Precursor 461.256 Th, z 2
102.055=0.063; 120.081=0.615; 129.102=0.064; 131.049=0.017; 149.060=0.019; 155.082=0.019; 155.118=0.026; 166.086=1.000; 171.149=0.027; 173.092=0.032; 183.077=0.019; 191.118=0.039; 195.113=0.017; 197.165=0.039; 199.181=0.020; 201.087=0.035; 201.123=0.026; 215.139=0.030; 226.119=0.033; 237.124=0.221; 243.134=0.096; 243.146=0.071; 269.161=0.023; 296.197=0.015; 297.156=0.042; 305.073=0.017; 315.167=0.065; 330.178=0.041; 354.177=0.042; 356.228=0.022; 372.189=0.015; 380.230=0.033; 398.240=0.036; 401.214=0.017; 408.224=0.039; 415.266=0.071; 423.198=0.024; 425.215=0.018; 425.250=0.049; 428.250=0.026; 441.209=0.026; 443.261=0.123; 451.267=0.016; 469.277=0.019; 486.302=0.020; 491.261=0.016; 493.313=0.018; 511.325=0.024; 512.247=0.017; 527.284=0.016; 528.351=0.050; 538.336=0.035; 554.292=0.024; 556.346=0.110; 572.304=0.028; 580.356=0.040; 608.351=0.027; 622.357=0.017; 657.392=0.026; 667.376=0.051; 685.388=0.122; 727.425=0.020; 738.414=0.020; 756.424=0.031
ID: KNSILEAF (0.60); alternatively KNSLLEAF (0.35)
Precursor neutral mass: 920.497 Da
Matched peaks for the leading candidate: immonium E 102.06, immonium F 120.08, y1+ 166.09, int EA-CO 173.09, int EA-H2O 183.08, int EA 201.09, int SI 201.12, int LE-CO 215.14, b2-NH3+ 226.12, y2+ 237.12, int LE 243.13, b2+ 243.15, int NSI-H2O 297.16, int NSI 315.17, b3+ 330.18, a4+ 415.27, b4-H2O+ 425.25, int NSIL 428.25, b4+ 443.26, a5+ 528.35, b5-H2O+ 538.34, b5+ 556.35, a6+ 657.39, b6-H2O+ 667.38, b6+ 685.39, b7-H2O+ 738.41, b7+ 756.42

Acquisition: Sample species: Caenorhabditis elegans. Conditions of this sample: strain: syp-4::ha(ie29); gfp::cosa-1(meIs8); genotype: HA-tagged SYP-4, GFP-tagged COSA-1; material: meiotic nuclei from germline; time: young adult (48 hours after L1); medium: peptone-enriched nematode growth medium with E. coli OP50; treatment: bait: anti-HA antibody (SYP-4::HA); extract: anti-HA immunoprecipitation, in-gel digestion. Protease: chymotrypsin.